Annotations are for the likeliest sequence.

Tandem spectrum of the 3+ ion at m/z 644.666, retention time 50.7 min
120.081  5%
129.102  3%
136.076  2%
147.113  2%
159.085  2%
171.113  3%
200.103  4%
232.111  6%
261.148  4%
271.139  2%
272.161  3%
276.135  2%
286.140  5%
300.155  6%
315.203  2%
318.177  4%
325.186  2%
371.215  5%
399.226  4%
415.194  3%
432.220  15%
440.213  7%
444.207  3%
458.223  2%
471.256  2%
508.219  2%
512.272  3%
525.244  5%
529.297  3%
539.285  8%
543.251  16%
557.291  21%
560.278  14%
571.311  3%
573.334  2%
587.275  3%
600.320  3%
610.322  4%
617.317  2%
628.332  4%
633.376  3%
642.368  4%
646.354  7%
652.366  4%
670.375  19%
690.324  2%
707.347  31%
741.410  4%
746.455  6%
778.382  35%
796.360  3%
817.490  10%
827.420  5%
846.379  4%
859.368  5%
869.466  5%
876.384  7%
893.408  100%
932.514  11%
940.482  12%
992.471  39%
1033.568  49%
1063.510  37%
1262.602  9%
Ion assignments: 147.113 = y1, 318.177 = y3, 432.220 = y4, 560.278 = y5, 707.347 = y6, 778.382 = y7, 893.408 = y8, 992.471 = y9, 1063.510 = y10, 1262.602 = y12, 171.113 = b2, 300.155 = b3, 399.226 = b4, 557.291 = b6, 670.375 = b7, 741.410 = b8, 869.466 = b9, 129.102 = y1-18, 415.194 = y4-17, 543.251 = y5-17, 690.324 = y6-17, 876.384 = y8-17, 539.285 = b6-18, 652.366 = b7-18, 272.161 = a3, 529.297 = a6, 200.103 = internal-AQ, 271.139 = internal-AQA, 276.135 = internal-FQ, 286.140 = internal-GEV, 120.081 = Imm-F
Call: LGEVSAIAQAVDAFQNGNK, 99%
Theoretical neutral mass: 1930.9749 Da
Explained intensity: 69%
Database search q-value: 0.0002

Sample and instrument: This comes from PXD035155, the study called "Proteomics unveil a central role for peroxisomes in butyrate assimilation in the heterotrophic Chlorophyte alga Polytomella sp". The sample was obtained from Polytomella sp. SAG 198.80. Experimental condition: strain: SAG 198.80; material: cells; medium: HAP medium with acetate (1 gC/L); time: exponential growth phase. Proteins were proteolysed with trypsin. Instrument | Q Exactive HF.